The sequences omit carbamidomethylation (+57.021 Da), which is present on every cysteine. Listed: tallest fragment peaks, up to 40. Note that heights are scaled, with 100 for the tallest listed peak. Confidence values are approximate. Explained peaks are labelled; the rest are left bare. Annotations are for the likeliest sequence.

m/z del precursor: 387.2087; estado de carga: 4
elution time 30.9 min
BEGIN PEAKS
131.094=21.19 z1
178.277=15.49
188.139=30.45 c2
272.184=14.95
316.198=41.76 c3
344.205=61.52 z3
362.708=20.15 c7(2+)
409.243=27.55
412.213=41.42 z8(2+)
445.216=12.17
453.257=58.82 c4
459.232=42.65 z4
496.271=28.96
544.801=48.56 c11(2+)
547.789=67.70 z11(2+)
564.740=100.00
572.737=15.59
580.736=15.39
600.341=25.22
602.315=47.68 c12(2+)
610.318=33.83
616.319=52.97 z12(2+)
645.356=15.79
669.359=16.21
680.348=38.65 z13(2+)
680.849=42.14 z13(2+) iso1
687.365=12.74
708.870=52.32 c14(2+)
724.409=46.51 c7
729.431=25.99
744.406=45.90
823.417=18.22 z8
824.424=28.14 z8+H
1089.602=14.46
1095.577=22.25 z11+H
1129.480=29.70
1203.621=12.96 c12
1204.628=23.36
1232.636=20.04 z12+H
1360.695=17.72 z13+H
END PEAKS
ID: VAQHLTGAVHGDNVK [0.99]
Elemental formula: C66H108N22O21 | Mass error: -0.2 ppm | Intensity explained: 64% | Cleavages seen: 7 of 14 | Organism: Mus musculus | Order taken from the database: V1-A2, L5-G7, A8-G11, N13-V14

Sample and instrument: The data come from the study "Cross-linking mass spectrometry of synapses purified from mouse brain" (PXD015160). The specimen is from Mus musculus. Sample details: material: hippocampal synaptosomes; treatment: DSSO cross-linking. Proteins were proteolysed with trypsin. Which instrument and fragmentation? LTQ Orbitrap and ETD.